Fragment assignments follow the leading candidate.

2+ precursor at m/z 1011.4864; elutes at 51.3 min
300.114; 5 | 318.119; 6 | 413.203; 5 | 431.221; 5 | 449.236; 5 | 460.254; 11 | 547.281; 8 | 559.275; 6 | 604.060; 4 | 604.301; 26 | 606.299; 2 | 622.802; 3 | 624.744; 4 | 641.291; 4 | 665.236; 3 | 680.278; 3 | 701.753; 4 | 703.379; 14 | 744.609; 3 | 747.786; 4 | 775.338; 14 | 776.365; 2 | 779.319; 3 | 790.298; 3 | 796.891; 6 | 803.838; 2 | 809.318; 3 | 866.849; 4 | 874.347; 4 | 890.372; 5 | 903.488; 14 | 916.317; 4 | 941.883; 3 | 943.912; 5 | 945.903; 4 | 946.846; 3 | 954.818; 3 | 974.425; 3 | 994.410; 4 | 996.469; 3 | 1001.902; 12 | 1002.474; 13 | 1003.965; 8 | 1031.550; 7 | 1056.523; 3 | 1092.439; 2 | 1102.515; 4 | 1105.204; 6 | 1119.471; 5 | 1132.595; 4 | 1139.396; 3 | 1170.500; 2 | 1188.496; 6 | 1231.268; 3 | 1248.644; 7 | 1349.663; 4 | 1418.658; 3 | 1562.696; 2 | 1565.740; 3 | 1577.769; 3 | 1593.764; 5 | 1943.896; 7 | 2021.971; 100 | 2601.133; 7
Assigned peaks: {"prec": 2021.971, "y6": 604.301, "y9": 903.488, "y7": 703.379, "b7": 775.338, "prec-H2O++": 1002.474, "y4": 460.254, "y5": 547.281, "y10": 1031.550, "b11-H2O": 1188.496, "b5": 559.275, "b4": 431.221, "b10": 1119.471, "b8": 890.372, "b3-H2O": 300.114, "b4-H2O": 413.203, "y11": 1132.595, "b13": 1418.658, "b15": 1562.696}
Potential peptides:
- SETIQDTDTQSLVGSPSTR, 99%
PTMs: none; Molecular formula: C81H136N24O36; Theoretical neutral mass: 2020.9549 Da; Bond coverage: 10 of 18; Protein: Rho guanine nucleotide exchange factor 12 (ARHGEF12, Q9NZN5); Protein positions: 327-345

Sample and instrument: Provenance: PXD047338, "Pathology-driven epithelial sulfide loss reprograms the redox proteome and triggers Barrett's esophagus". The sample was prepared from Homo sapiens. Digestion: trypsin. Instrument: timsTOF Pro 2.